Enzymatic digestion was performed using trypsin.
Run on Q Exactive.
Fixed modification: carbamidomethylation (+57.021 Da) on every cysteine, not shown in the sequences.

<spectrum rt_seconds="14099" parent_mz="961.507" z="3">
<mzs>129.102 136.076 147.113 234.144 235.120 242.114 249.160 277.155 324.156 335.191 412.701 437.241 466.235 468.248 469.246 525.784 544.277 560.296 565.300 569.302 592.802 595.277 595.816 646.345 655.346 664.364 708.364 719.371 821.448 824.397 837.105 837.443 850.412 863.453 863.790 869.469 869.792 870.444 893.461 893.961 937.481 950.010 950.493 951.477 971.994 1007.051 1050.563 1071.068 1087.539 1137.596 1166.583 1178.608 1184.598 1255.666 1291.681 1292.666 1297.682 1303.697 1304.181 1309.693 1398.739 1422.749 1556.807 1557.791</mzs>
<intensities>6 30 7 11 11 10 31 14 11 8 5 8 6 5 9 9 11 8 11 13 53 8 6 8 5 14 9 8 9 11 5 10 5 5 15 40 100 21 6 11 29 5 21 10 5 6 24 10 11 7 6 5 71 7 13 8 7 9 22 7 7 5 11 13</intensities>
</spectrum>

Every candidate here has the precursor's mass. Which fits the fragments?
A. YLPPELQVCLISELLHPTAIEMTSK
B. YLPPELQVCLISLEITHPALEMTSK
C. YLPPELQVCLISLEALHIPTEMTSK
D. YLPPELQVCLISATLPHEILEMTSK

Final answer: D, YLPPELQVCLISATLPHEILEMTSK. Matched b and y ions per candidate: 10 for A, 10 for B, 9 for C and 18 for D.

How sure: 99%
Annotation:
- y1-H2O, 129.10
- imm(Y), 136.08
- y1, 147.11
- y2, 234.14
- a2, 249.16
- b2, 277.16
- int PPE, 324.16
- y3, 335.19
- int LPPE, 437.24
- y4, 466.24
- int PELQ, 468.25
- y9++, 544.28
- int PPELQ, 565.30
- y10++, 592.80
- y5, 595.28
- int PPELQV, 664.36
- y6, 708.36
- int PHEILE, 719.37
- y7, 821.45
- y22+++, 837.11
- y22+++ M+1, 837.44
- y8, 950.49
- y17++, 971.99
- y9, 1087.54
- y10-H2O, 1166.58
- y10, 1184.60
- y11, 1297.68
- y23++, 1303.70
- b11-NH3, 1309.69
- y12, 1398.74
- y14, 1556.81